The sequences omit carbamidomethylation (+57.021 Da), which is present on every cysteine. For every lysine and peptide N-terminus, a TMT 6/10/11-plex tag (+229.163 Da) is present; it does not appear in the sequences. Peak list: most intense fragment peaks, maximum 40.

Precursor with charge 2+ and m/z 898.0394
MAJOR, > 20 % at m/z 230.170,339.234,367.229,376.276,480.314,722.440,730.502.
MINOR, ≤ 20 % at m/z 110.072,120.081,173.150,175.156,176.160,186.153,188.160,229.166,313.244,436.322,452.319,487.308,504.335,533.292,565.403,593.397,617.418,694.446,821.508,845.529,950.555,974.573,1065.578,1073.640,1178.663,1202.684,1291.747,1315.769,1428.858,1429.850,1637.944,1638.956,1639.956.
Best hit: HLLEVEDLLQK [0.99]
Formula: C76[13C]8H141N17[15N]2O23 | Monoisotopic mass: 1794.0657 Da | Mass error: -0.8 ppm | Matched intensity: 88% | Cleavages seen: 10 of 10 | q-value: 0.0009 | Species: Mus musculus | Precursor neutral mass: 1794.064 Da | Residues the ladder does not order: none
Ions assigned:
immonium H 110.072
whole tag 230.170
a1 339.234
b1 367.229
y1 376.276
a2 452.319
b2 480.314
y2-NH3 487.308
y2 504.335
b7(2+) 533.292
a3 565.403
b3 593.397
y3 617.418
a4 694.446
b4 722.440
y4 730.502
b5 821.508
y5 845.529
b6 950.555
y6 974.573
b7 1065.578
y7 1073.640
b8 1178.663
y8 1202.684
b9 1291.747
y9 1315.769
y10 1428.858
y10+i 1429.850

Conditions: Organism of origin: Mus musculus. Sample conditions: strain: C57BL/6 background; material: tibialis anterior muscle; health: mixed: healthy and Duchenne muscular dystrophy models; time: 16 weeks of age; multiplexed genotypes: wild type, mdx, mdx52 (3 mice each); fraction: IEF fraction 65. Proteolysis: trypsin. Instrument used: Q Exactive. Fragmentation used: HCD.